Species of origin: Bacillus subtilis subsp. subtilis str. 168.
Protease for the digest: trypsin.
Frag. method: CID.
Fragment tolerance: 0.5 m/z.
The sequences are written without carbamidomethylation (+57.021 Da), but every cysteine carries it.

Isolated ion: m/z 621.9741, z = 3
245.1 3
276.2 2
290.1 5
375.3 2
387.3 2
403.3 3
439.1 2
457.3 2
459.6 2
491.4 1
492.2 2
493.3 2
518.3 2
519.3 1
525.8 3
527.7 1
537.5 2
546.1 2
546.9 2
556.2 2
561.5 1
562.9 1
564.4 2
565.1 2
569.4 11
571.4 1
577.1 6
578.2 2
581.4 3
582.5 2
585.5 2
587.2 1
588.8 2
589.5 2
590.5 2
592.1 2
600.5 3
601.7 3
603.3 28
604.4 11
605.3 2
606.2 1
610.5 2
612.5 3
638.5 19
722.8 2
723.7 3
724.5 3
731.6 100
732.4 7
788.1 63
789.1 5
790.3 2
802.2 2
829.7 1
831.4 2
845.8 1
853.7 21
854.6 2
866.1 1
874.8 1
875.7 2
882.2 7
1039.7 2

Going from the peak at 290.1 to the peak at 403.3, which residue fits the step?
The spacing comes out at 113.2. That corresponds to leucine or isoleucine (L/I), residue mass 113.1.

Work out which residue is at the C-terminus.
Lysine, symbol K.

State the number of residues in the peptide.
Residue count: 16.

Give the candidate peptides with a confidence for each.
{"TGMLWNADMIEEVARK": "99%"}

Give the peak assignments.
ion	m/z
y(9) 2+	546.1
y(10) 2+	581.4
y(11) 2+	638.5
y(13) 2+	788.1
y(13) 3+	525.8
y(14) 2+	853.7
y(14) 3+	569.4
y(15) 2+	882.2
b(3)	290.1
b(4)	403.3
y(6) or y(12) 2+	731.6